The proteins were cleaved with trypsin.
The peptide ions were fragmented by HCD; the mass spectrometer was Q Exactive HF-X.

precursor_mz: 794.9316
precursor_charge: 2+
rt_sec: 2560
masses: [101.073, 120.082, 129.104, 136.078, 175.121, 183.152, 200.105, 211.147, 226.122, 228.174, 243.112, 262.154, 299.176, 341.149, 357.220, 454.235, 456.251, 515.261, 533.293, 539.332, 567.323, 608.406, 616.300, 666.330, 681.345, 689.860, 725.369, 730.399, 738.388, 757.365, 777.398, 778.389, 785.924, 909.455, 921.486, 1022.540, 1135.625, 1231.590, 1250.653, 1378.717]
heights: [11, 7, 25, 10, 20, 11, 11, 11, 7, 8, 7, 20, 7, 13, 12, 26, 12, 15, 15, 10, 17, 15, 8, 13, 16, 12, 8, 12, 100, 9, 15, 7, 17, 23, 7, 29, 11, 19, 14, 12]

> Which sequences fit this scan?
LPQDIIDKYQAER (confidence 99%)

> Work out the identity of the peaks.
immonium Q = 101.073, immonium Y = 136.078, y1 = 175.121, a2 = 183.152, QA internal = 200.105, b2 = 211.147, PQ internal = 226.122, PQD internal = 341.149, IDK internal = 357.220, b4 = 454.235, b5 = 567.323, y5 = 666.330, y11-NH3²⁺ = 681.345, y11²⁺ = 689.860, y12²⁺ = 738.388, y6-NH3 = 777.398, precursor-H2O²⁺ = 785.924, y7 = 909.455, y8 = 1022.540, y9 = 1135.625, y10 = 1250.653, y11 = 1378.717
Probable co-eluting peptide: KANEPANPVINQAYIGPM(+15.99)PPDK [z=3] - y4 = 456.251, b7 = 725.369, y7 = 757.365, b9 = 921.486